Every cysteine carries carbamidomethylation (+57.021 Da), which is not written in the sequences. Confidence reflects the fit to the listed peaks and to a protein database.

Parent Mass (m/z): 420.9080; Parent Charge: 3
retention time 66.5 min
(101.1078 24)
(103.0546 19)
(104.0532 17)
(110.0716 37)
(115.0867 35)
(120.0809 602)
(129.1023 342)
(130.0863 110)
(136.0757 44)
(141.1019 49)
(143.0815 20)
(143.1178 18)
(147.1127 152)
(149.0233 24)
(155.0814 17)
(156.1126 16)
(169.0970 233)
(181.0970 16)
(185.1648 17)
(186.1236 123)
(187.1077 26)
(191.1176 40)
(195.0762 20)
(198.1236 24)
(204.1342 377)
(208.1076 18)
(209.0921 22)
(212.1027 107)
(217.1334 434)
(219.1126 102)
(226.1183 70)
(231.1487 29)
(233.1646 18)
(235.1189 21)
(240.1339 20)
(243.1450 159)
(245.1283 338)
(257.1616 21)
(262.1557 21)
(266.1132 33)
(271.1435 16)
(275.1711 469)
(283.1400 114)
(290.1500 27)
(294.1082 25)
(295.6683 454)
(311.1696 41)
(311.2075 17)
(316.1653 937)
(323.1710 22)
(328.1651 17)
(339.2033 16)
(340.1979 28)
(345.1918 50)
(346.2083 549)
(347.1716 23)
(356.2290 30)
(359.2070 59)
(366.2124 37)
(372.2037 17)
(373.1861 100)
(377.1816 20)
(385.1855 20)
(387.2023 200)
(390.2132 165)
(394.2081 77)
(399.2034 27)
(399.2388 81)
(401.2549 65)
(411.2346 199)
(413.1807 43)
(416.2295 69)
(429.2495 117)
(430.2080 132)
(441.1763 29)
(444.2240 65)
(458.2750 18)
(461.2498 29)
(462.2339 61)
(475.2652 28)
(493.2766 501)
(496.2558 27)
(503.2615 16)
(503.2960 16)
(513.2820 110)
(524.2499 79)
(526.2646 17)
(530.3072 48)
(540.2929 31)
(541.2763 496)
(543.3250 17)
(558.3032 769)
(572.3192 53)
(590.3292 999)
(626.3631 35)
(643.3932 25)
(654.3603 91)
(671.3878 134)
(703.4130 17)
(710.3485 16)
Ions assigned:
mz,ion
147.1127,y1
204.1342,y2
275.1711,y3
346.2083,y4
493.2766,y5
590.3292,y6
295.6683,y6++
703.4130,y7
243.1450,b2
340.1979,b3
411.2346,b4
558.3032,b5
671.3878,b6
129.1023,y1-H2O
130.0863,y1-NH3
186.1236,y2-H2O
187.1077,y2-NH3
257.1616,y3-H2O
226.1183,b2-NH3
323.1710,b3-NH3
394.2081,b4-NH3
540.2929,b5-H2O
541.2763,b5-NH3
271.1435,b5-NH3++
654.3603,b6-NH3
101.1078,a1
530.3072,a5
643.3932,a6
115.0867,int(AA-CO)
141.1019,int(PA-CO)
143.0815,int(AA)
169.0970,int(PA)
191.1176,int(AF-CO)
212.1027,int(NP)
217.1334,int(PF-CO)
219.1126,int(AF)
245.1283,int(PF)
283.1400,int(NPA)
290.1500,int(FAA)
316.1653,int(PAF)
347.1716,int(FAAG)
387.2023,int(PFAA)
429.2495,int(PAFL)
430.2080,int(NPAF)
444.2240,int(PFAAG)
120.0809,immonium F
Suggested sequence: KNPAFLPFAAGK, 99%
PTMs: none | Theoretical neutral mass: 1259.7026 Da | Error: -0.4 ppm | Intensity explained: 84% | Bond coverage: 10 of 11 | From protein: Cytochrome P450 2G1 (LOC127363091, A0A8C4ENN1) | Organism: Dicentrarchus labrax

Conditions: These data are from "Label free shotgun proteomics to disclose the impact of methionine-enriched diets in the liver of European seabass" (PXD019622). The sample analysed here came from Dicentrarchus labrax. Conditions of this sample: material: liver; time: 85 days of feeding. Proteins were digested with trypsin. The instrument used was Q Exactive.